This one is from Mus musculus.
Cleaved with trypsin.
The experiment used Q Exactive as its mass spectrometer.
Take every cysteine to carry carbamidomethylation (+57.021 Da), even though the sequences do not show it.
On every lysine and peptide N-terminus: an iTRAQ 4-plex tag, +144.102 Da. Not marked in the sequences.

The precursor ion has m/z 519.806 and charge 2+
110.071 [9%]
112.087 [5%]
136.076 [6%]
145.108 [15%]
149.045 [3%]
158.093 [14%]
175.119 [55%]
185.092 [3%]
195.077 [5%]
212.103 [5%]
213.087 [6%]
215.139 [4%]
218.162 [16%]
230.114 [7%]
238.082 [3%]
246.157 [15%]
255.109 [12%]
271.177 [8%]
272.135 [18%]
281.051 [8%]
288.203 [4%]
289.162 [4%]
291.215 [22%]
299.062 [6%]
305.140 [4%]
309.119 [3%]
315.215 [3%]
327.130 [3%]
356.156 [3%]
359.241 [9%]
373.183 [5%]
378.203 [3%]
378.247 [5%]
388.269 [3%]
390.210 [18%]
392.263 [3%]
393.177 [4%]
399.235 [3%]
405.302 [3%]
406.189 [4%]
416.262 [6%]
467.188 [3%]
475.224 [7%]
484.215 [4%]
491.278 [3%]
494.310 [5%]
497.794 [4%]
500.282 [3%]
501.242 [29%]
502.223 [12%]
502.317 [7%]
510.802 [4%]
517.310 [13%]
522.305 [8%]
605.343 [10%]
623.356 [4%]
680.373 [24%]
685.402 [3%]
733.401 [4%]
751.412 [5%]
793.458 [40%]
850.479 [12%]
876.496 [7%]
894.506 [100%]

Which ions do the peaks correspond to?
y1 +R (175.12), y2 +I (288.20), y3 +Q (416.26), y4 +T (517.31), y5 +Y (680.37), y6 +L (793.46), b1 +T (246.16), b2 +L (359.24), b3 +Y (522.31), b4 +T (623.36), b5 +Q (751.41), y1-17 (158.09), y2-17 (271.18), y3-17 (399.24), y4-17 (500.28), b4-18 (605.34), b5-18 (733.40), a1 (218.16), a3 (494.31), precursor-18^2 (510.80), int(LYT) (378.20), int(YTQ) (393.18), R-17 immonium (112.09), Y immonium (136.08), whole tag (145.11)

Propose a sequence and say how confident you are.
1. TLYTQIR | 99%